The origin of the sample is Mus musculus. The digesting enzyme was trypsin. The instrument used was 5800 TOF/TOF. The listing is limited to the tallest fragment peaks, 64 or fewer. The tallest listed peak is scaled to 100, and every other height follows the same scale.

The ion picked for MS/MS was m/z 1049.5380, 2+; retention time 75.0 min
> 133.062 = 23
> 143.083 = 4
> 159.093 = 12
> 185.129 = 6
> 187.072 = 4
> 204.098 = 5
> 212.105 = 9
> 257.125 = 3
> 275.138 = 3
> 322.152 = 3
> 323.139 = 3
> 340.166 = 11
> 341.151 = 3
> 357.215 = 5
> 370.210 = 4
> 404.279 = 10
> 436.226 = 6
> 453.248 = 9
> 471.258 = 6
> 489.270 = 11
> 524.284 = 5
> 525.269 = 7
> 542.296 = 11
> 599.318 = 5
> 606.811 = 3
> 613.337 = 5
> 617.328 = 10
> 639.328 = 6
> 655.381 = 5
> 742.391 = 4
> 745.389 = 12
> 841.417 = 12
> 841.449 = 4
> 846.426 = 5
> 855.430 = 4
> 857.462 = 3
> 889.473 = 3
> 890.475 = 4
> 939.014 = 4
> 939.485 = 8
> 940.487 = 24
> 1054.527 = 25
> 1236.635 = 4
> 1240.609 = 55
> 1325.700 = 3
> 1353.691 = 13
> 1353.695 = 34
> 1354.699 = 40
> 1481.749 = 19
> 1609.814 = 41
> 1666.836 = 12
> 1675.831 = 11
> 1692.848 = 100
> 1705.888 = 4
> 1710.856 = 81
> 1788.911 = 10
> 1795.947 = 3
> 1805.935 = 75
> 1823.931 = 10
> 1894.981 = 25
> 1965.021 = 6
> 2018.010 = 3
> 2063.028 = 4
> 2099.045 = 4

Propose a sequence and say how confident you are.
[+304.2054]-VC[+57.0215]NYVNWIQQTIAAN, 99%

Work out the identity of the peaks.
1692.848,b11-18
1710.856,b11
1805.935,b12-18
1240.609,b7
1609.814,b10
1894.981,b13
1054.527,b6
940.487,b5
133.062,y1
1481.749,b9
1353.691,b8
745.389,y7
841.417,b4
159.093,W immonium
489.270,y5
1823.931,b12
404.279,b1
617.328,y6
185.129,internal IA
471.258,y5-18
599.318,y6-18
204.098,y2
357.215,internal TIAA
370.210,y4-18
187.072,y2-17
143.083,internal AA
841.449,y8-17
1795.947,a12
1325.700,a8
275.138,y3
257.125,y3-18

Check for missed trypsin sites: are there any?
None were missed.

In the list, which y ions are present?
y1, y2, y3, y5, y6 and y7.

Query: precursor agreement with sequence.
Calculated m/z 1049.5383 implies an error of -0.3 ppm.

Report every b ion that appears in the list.
b1, b4, b5, b6, b7, b8, b9, b10, b11, b12 and b13.